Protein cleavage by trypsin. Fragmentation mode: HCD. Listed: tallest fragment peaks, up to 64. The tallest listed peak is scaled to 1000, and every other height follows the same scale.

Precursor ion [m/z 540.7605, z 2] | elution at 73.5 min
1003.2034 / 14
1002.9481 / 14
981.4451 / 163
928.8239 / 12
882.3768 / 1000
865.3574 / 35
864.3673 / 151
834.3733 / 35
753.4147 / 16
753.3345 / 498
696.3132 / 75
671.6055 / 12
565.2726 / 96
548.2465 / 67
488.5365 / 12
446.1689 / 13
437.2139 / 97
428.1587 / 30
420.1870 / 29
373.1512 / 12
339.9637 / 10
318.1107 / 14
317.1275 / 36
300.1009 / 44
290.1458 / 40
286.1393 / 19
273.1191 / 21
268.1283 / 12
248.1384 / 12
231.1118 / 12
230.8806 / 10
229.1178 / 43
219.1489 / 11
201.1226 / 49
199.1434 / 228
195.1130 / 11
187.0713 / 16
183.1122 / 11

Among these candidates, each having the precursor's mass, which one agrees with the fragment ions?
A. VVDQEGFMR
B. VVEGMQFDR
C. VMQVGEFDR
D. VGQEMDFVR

VVEGMQFDR, choice B. Totals of matched b and y ions: 3 for A, 8 for B, 4 for C and 1 for D.

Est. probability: 99%
Matched peaks:
- y7, 882.38
- y6, 753.33
- b2, 199.14
- y8, 981.45
- y7-H2O, 864.37
- y3, 437.21
- y4, 565.27
- y5, 696.31
- y4-NH3, 548.25
- internal VE-CO, 201.12
- internal EGM-H2O, 300.10
- internal VE, 229.12
- y2, 290.15
- internal GMQ, 317.13
- y7-NH3, 865.36
- y3-NH3, 420.19
- y2-NH3, 273.12
- internal VEG, 286.14
- internal EG, 187.07
- internal EGM, 318.11
- internal EGMQ, 446.17
- internal VEG-H2O, 268.13